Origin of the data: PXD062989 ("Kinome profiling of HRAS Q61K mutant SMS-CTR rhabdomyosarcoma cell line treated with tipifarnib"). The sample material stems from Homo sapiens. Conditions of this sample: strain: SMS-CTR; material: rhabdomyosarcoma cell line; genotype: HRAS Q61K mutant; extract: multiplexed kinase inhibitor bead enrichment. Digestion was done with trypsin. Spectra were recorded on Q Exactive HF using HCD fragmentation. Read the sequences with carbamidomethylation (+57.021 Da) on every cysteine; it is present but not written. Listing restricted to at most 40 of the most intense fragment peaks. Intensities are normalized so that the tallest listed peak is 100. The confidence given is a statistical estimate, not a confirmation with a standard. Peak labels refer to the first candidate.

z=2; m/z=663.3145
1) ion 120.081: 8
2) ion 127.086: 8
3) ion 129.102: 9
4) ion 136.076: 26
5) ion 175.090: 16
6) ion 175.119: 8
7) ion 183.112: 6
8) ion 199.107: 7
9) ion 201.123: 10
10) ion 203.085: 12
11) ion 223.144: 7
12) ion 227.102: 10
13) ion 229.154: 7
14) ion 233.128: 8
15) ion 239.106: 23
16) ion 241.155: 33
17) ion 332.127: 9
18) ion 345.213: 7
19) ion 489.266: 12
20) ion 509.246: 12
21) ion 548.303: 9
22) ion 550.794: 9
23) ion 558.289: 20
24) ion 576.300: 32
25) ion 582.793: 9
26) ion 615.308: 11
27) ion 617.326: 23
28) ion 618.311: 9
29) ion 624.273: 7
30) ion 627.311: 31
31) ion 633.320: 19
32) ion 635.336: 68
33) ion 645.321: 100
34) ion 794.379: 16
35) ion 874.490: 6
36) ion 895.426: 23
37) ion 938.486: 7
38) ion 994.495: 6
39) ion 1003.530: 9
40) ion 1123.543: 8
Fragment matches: 136.076 [Y immonium], 175.090 [a2], 175.119 [y1], 203.085 [b2], 332.127 [b3], 509.246 [y4], 624.273 [y5], 794.379 [y7], 895.426 [y8], 994.495 [y9], 1123.543 [y10]
Possible sequences: {"AMEVTGLDGNYR": 0.99}
Mods: none
Calculated mass: 1324.6082 Da
Matched intensity: 22%
Bonds covered: 7 of 11
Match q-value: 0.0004
Organism: Homo sapiens
Measured neutral mass: 1324.614 Da
Specificity: one end was not made by the enzyme